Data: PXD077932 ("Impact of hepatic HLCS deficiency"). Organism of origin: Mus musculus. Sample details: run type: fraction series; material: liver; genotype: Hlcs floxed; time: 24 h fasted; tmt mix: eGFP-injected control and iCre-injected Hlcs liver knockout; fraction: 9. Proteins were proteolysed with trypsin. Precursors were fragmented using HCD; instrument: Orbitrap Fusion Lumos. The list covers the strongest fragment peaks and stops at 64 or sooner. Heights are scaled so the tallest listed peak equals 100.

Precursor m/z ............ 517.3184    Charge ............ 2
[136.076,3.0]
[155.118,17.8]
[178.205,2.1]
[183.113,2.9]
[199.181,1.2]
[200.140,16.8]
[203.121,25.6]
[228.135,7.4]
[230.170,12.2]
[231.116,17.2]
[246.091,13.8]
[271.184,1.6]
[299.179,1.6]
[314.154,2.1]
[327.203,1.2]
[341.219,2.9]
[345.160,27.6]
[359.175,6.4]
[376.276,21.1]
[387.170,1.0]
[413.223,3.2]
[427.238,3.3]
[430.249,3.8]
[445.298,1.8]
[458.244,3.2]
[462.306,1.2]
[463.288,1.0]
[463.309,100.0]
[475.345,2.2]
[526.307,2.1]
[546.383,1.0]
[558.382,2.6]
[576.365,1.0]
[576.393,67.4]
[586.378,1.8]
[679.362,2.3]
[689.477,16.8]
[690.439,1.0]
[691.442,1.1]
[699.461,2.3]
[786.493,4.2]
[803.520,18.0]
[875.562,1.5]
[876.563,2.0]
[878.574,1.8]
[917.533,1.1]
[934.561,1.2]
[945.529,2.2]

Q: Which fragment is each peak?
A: 376.276 -> y1; 463.309 -> y2; 576.393 -> y3; 689.477 -> y4; 803.520 -> y5; 934.561 -> y6; 231.116 -> b2; 345.160 -> b3; 458.244 -> b4; 445.298 -> y2-H2O; 558.382 -> y3-H2O; 786.493 -> y5-NH3; 917.533 -> y6-NH3; 203.121 -> a2; 430.249 -> a4; 200.140 -> internal NL-CO; 228.135 -> internal NL; 246.091 -> internal MN; 341.219 -> internal NLI; 359.175 -> internal MNL; 230.170 -> tag ion

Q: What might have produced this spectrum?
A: VMNLISK[TMT6plex], probability 99%